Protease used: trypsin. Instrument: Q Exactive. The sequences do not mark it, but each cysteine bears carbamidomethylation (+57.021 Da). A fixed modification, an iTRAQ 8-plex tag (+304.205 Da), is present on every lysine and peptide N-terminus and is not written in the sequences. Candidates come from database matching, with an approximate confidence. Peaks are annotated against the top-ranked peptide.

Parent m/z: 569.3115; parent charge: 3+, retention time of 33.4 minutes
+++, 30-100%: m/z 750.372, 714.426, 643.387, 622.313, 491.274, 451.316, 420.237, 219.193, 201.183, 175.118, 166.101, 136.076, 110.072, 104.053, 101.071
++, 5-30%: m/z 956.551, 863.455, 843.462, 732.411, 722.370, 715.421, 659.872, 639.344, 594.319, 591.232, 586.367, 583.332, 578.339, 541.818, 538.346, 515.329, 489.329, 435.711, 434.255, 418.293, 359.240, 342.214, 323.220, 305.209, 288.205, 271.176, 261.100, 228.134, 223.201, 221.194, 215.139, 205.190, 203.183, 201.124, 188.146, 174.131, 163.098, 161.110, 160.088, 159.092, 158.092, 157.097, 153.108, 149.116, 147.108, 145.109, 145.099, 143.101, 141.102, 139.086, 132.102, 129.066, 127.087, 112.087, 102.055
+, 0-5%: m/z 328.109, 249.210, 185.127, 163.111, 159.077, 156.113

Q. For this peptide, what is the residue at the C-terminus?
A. Arginine, i.e. R.

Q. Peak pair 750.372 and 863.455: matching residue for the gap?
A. The step is 113.083; leucine or isoleucine (L/I) has residue mass 113.084 and matches it.

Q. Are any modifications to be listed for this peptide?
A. No.

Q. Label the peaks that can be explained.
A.
y1 +R 175.118
y2 +I 288.205
y3 +A 359.240
y5 +GV 515.329
y6 +A 586.367
y7 +G 643.387
y8 +A 714.426
y9 +E 843.462
y10 +L 956.551
b1 +D 420.237
b2 +A 491.274
b3 +M 622.313
b4 +Q 750.372
b5 +L 863.455
y1-NH3 158.092
y2-NH3 271.176
y3-NH3 342.214
a3 594.319
int. AG 129.066
int. GV 157.097
int. AI 185.127
int. AGV 228.134
Q immonium 101.071
E immonium 102.055
M immonium 104.053
R-NH3 immonium 112.087

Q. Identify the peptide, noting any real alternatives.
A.
1) DAMQLEAGAGVAIR - almost certain

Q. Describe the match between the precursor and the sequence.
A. By calculation the m/z is 569.3118, which means an error of -0.5 ppm.

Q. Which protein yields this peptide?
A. Serpina1 protein (B2MUP2), residues 157 to 170 (not unique: other genes encoding it, 1).

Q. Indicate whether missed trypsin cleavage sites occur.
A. No, none.

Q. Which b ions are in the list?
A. b1, b2, b3, b4 and b5.